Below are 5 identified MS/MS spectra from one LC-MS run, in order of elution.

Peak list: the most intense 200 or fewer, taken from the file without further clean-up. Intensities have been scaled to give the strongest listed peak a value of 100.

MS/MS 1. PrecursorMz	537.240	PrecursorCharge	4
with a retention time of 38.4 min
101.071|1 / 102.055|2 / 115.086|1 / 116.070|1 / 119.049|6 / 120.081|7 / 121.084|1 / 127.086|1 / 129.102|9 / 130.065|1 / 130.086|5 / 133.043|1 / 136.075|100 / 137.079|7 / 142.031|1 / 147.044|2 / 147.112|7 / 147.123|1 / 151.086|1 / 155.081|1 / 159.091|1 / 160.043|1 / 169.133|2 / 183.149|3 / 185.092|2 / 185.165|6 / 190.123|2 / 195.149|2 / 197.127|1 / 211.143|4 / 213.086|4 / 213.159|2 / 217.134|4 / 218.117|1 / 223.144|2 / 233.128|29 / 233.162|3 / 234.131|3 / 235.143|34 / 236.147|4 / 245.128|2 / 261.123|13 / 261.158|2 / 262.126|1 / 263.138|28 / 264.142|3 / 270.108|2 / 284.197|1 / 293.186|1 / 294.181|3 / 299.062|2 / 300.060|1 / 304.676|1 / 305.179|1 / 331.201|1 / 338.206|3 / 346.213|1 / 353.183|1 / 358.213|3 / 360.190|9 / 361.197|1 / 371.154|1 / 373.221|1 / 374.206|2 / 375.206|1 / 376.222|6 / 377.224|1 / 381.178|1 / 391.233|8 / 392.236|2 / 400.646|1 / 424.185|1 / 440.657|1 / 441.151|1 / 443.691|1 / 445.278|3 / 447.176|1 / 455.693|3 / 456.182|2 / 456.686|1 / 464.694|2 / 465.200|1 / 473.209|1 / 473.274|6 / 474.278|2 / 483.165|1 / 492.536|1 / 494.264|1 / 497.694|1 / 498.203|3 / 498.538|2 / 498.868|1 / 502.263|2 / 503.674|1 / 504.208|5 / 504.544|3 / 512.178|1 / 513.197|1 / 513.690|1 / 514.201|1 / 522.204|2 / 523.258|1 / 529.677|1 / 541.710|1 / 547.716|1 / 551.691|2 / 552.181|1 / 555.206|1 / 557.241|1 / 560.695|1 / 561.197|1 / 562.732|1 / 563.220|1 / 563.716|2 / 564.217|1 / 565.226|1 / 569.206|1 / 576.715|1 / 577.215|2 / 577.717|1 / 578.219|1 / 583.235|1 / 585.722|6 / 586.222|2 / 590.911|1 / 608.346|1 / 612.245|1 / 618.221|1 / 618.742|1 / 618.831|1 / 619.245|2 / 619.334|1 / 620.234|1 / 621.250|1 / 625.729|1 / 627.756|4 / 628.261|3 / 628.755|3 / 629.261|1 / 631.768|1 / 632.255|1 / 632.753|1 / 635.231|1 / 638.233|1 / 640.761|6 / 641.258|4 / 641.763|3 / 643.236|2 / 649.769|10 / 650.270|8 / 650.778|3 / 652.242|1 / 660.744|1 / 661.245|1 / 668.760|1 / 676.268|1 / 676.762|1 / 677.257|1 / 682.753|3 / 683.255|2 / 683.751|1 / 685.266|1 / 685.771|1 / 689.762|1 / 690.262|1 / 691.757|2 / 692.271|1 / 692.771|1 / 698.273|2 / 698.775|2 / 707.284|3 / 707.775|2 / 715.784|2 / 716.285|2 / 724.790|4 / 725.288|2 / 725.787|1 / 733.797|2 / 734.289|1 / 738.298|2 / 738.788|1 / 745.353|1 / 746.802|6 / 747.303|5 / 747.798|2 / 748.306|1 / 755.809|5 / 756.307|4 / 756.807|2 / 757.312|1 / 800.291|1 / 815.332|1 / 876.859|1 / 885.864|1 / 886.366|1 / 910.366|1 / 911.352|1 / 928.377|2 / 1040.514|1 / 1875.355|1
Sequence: YVIPYPDGPTDQQNEPFK with a calcium ion in place of two protons (+37.947 Da); the site is not settled
Confidence: 90%
From protein: Alpha-2-macroglobulin isoform X1 (LOC106612536, A0ABM3FAW8)
Taxon: Salmo salar
Annotated peaks: 136.075 -> Y immonium | 235.143 -> a2 | 233.128 -> int PY-CO | 263.138 -> b2 | 261.123 -> int PY | 649.769 -> y11 2+ | 129.102 -> y1-H2O | 650.270 -> y11 2+ 13C | 391.233 -> y3 | 137.079 -> Y immonium 13C | 120.081 -> F immonium | 147.112 -> y1 | 746.802 -> y13-H2O 2+ | 640.761 -> y11-H2O 2+ | 185.165 -> int VI-CO | 473.274 -> b4 | 376.222 -> b3 | 755.809 -> y13 2+ | 130.086 -> y1-NH3 | 747.303 -> y13-H2O 2+ 13C | 756.307 -> y13 2+ 13C | 641.258 -> y11-H2O 2+ 13C | 211.143 -> int IP | 236.147 -> a2 13C | 213.086 -> int PD | 234.131 -> int PY-CO 13C | 264.142 -> b2 13C | 358.213 -> b3-H2O | 294.181 -> y2 | 707.284 -> y12 2+ | 183.149 -> int IP-CO | 650.778 -> y11 2+ 13C2 | 641.763 -> y11-H2O 2+ 13C2 | 455.693 -> y7-H2O 2+ | 445.278 -> a4 | 245.128 -> b2-H2O | 456.182 -> y7-NH3 2+ | 374.206 -> y3-NH3 | 747.798 -> y13-H2O 2+ 13C2 | 698.273 -> y12-H2O 2+ | 213.159 -> int VI | 464.694 -> y7 2+ | 474.278 -> b4 13C | 522.204 -> y8 2+ | 756.807 -> y13 2+ 13C2 | 392.236 -> y3 13C | 698.775 -> y12-H2O 2+ 13C | 270.108 -> int PDG | 928.377 -> y7 | 185.092 -> int PD-CO | 583.235 -> int PDGPTD | 377.224 -> b3 13C | 911.352 -> y7-NH3 | 127.086 -> int GP-CO | 910.366 -> y7-H2O | 456.686 -> y7-NH3 2+ 13C | 262.126 -> int PY 13C | 513.690 -> y8-NH3 2+ | 155.081 -> int GP | 371.154 -> int DGPT | 748.306 -> y13-H2O 2+ 13C3 | 885.864 -> y15 2+ | 886.366 -> y15 2+ 13C | 757.312 -> y13 2+ 13C3 | 876.859 -> y15-H2O 2+ | 465.200 -> y7 2+ 13C | 375.206 -> y3-NH3 13C | 101.071 -> Q immonium | 373.221 -> y3-H2O | 121.084 -> F immonium 13C

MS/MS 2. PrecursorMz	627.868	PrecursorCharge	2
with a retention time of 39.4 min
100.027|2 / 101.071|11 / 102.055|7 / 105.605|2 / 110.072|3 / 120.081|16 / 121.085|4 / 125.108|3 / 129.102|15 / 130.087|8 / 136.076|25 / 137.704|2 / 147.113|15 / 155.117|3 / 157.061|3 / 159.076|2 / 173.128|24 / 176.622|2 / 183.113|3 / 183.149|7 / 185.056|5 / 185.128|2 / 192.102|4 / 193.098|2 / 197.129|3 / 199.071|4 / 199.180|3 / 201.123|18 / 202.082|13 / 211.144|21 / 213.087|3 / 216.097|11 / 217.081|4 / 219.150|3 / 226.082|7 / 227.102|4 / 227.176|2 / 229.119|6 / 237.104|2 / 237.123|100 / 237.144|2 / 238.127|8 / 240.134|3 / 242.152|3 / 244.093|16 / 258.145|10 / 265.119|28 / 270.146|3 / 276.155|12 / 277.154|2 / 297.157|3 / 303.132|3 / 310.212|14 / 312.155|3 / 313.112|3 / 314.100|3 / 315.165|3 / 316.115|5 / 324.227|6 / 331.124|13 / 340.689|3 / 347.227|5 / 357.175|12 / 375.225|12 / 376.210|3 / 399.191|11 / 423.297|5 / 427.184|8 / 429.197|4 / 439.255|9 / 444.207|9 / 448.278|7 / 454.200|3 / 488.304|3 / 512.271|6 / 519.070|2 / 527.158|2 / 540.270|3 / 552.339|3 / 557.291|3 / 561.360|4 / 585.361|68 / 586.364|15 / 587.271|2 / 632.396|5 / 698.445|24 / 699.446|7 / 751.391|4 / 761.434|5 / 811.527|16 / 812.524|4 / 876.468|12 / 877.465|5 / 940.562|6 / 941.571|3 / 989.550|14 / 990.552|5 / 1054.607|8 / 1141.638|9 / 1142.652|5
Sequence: ISNELLPLVEK
Confidence: 99%
Calculated monoisotopic mass: 1253.7231 Da
Peptide ends: one end was not made by the enzyme
Annotated peaks: 585.361 -> y5 | 173.128 -> a2 | 698.445 -> y6 | 201.123 -> b2 | 811.527 -> y7 | 129.102 -> y1-H2O | 147.113 -> y1 | 586.364 -> y5 13C | 310.212 -> int PLV | 331.124 -> int SNE | 357.175 -> int NEL | 276.155 -> y2 | 375.225 -> y3 | 258.145 -> y2-H2O | 439.255 -> int PLVE | 444.207 -> b4 | 1141.638 -> y10 | 427.184 -> b4-NH3 | 130.087 -> y1-NH3 | 1054.607 -> y9 | 102.055 -> E immonium | 699.446 -> y6 13C | 324.227 -> int LLP | 940.562 -> y8 | 423.297 -> int LPLV | 812.524 -> y7 13C | 297.157 -> b3-H2O | 941.571 -> y8 13C | 557.291 -> b5 | 313.112 -> int SNE-H2O | 183.113 -> b2-H2O | 488.304 -> y4 | 540.270 -> b5-NH3 | 315.165 -> b3

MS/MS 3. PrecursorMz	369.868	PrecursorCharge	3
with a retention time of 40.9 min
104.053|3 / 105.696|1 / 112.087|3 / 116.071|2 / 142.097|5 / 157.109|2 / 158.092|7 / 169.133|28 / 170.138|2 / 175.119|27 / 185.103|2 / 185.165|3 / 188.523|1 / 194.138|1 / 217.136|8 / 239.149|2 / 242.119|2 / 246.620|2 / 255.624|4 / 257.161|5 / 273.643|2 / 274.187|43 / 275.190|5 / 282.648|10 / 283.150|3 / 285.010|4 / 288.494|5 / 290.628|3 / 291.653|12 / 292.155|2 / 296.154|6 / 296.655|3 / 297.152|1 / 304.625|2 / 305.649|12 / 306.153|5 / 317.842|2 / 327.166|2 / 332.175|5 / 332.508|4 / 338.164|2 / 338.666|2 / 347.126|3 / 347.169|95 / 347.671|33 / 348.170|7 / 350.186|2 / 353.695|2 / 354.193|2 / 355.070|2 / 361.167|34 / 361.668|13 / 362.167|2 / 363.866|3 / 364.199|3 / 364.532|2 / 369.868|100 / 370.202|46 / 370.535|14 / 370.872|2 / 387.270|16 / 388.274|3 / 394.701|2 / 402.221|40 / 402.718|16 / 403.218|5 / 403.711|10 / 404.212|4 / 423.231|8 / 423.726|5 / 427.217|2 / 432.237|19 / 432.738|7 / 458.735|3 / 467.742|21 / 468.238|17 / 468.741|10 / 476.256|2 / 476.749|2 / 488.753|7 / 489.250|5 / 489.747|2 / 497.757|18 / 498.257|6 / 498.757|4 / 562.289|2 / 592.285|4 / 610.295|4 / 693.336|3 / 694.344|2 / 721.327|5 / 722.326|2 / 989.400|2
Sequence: LMPIVEIVR, carrying a calcium ion in place of two protons (+37.947 Da) at an undetermined site
Confidence: 90%
Annotated peaks: 369.868 -> precursor 3+ | 370.202 -> precursor 3+ 13C | 274.187 -> y2 | 175.119 -> y1 | 432.237 -> y7 2+ | 497.757 -> y8 2+ | 387.270 -> y3 | 370.535 -> precursor 3+ 13C2 | 423.231 -> y7-H2O 2+ | 217.136 -> a2 | 432.738 -> y7 2+ 13C | 488.753 -> y8-H2O 2+ | 158.092 -> y1-NH3 | 498.257 -> y8 2+ 13C | 288.494 -> y7 3+ | 423.726 -> y7-NH3 2+ | 721.327 -> b6 | 332.175 -> y8 3+ | 275.190 -> y2 13C | 257.161 -> y2-NH3 | 489.250 -> y8-H2O 2+ 13C | 498.757 -> y8 2+ 13C2 | 332.508 -> y8 3+ 13C | 388.274 -> y3 13C | 363.866 -> precursor-H2O 3+ | 364.199 -> precursor-H2O 3+ 13C | 693.336 -> a6 | 112.087 -> R-NH3 immonium | 104.053 -> M immonium | 489.747 -> y8-H2O 2+ 13C2 | 370.872 -> precursor 3+ 13C3 | 364.532 -> precursor-H2O 3+ 13C2 | 722.326 -> b6 13C | 157.109 -> y1-H2O | 694.344 -> a6 13C | 327.166 -> y5 2+ | 194.138 -> y3 2+

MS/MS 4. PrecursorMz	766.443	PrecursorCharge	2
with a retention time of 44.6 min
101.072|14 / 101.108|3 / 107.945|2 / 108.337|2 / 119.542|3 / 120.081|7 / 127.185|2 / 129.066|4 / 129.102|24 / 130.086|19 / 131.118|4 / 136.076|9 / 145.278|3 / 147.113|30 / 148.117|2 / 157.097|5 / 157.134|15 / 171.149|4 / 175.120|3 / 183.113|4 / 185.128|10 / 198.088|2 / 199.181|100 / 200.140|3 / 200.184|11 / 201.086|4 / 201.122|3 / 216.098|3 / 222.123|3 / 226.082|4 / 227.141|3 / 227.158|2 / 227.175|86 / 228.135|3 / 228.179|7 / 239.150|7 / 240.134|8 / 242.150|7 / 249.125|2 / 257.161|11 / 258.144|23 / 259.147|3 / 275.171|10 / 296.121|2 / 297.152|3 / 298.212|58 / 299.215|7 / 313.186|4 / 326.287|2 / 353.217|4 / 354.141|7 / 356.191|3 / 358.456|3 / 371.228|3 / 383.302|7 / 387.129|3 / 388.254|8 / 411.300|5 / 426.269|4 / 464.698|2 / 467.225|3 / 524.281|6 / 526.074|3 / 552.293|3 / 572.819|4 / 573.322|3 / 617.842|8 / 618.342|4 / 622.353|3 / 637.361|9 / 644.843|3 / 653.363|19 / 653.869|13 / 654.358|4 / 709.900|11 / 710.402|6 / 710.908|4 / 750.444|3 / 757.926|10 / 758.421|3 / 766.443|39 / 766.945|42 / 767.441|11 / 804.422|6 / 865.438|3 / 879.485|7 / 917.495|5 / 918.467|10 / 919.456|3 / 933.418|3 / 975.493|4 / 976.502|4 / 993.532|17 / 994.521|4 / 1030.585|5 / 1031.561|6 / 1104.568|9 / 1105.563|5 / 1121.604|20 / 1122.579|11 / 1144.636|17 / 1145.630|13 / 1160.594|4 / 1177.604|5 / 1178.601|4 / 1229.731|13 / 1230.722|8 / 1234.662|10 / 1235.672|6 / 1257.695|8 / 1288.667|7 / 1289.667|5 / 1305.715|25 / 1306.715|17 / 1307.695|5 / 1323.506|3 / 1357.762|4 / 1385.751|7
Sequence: IIAIQNEILNLQK and a sodium ion in place of a proton (+21.982 Da), position not fixed by the fragments
Confidence: 90%
From protein: Leucine-rich repeat-containing protein DDB_G0290503 isoform X1 (LOC106569441, A0ABM3CUI0)
Taxon: Salmo salar
Annotated peaks: 199.181 -> a2 | 227.175 -> b2 | 298.212 -> b3 | 766.945 -> precursor 2+ 13C | 766.443 -> precursor 2+ | 147.113 -> y1 | 1305.715 -> y11 | 129.102 -> y1-H2O | 258.144 -> y2-NH3 | 1121.604 -> y9 | 130.086 -> y1-NH3 | 653.363 -> y11 2+ | 1306.715 -> y11 13C | 993.532 -> y8 | 1144.636 -> b10 | 157.134 -> int IA-CO | 101.072 -> Q immonium | 1145.630 -> b10 13C | 653.869 -> y11 2+ 13C | 200.184 -> a2 13C | 767.441 -> precursor 2+ 13C2 | 709.900 -> y12 2+ | 257.161 -> y2-H2O | 275.171 -> y2 | 185.128 -> int IA | 1234.662 -> y10 | 757.926 -> precursor-NH3 2+ | 1104.568 -> y9-NH3 | 388.254 -> y3 | 617.842 -> y10 2+ | 242.150 -> int IQ | 879.485 -> y7 | 1288.667 -> y11-NH3 | 299.215 -> b3 13C | 383.302 -> a4 | 228.179 -> b2 13C | 710.402 -> y12 2+ 13C | 804.422 -> b7 | 1235.672 -> y10 13C | 917.495 -> b8 | 1105.563 -> y9-NH3 13C | 1289.667 -> y11-NH3 13C | 1030.585 -> b9 | 411.300 -> b4 | 618.342 -> y10 2+ 13C | 426.269 -> int IAIQ | 313.186 -> int AIQ | 710.908 -> y12 2+ 13C2 | 758.421 -> precursor-NH3 2+ 13C | 228.135 -> int LN | 644.843 -> y11-NH3 2+ | 200.140 -> int LN-CO | 371.228 -> y3-NH3 | 552.293 -> y9-H2O 2+ | 356.191 -> int IQN | 101.108 -> K immonium | 259.147 -> y2-NH3 13C | 148.117 -> y1 13C

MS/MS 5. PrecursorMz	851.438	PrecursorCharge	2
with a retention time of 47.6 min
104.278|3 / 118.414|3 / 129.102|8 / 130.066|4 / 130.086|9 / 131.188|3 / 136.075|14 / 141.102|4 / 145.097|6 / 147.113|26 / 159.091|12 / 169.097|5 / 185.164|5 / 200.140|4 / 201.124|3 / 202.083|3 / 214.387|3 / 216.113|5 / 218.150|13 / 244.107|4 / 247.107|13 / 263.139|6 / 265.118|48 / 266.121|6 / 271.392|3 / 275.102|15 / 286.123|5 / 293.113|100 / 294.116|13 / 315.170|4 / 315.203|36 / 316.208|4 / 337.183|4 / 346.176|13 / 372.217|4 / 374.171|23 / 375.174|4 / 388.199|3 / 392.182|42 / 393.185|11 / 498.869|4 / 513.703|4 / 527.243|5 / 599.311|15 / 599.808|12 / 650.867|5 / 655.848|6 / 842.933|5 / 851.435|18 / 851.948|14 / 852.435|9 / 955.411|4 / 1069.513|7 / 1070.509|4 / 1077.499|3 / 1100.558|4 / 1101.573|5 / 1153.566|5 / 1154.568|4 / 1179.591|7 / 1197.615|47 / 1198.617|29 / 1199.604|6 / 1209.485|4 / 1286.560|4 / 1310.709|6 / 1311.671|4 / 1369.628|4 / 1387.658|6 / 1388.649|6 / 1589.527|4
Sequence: EYVLPSFEVSLTPAK and a sodium ion in place of a proton (+21.982 Da), position not fixed by the fragments
Confidence: 90%
Annotated peaks: 293.113 -> b2 | 265.118 -> a2 | 1197.615 -> y11 | 392.182 -> b3 | 315.203 -> y3 | 1198.617 -> y11 13C | 147.113 -> y1 | 374.171 -> b3-H2O | 851.435 -> precursor 2+ | 275.102 -> b2-H2O | 599.311 -> y11 2+ | 136.075 -> Y immonium | 218.150 -> y2 | 294.116 -> b2 13C | 599.808 -> y11 2+ 13C | 393.185 -> b3 13C | 130.086 -> y1-NH3 | 129.102 -> y1-H2O | 1179.591 -> y11-H2O | 263.139 -> int YV | 266.121 -> a2 13C | 1387.658 -> b12 | 1310.709 -> y12 | 1388.649 -> b12 13C | 655.848 -> y12 2+ | 842.933 -> precursor-NH3 2+ | 169.097 -> int PA | 141.102 -> int PA-CO | 200.140 -> y2-H2O | 1100.558 -> y10 | 316.208 -> y3 13C | 375.174 -> b3-H2O 13C | 201.124 -> y2-NH3

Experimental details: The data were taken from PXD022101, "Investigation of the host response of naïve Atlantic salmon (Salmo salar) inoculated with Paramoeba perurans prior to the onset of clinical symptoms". Source species: Salmo salar. Sample details: material: blood serum. The digest was prepared with trypsin. Fragmentation: HCD; instrument: Q Exactive.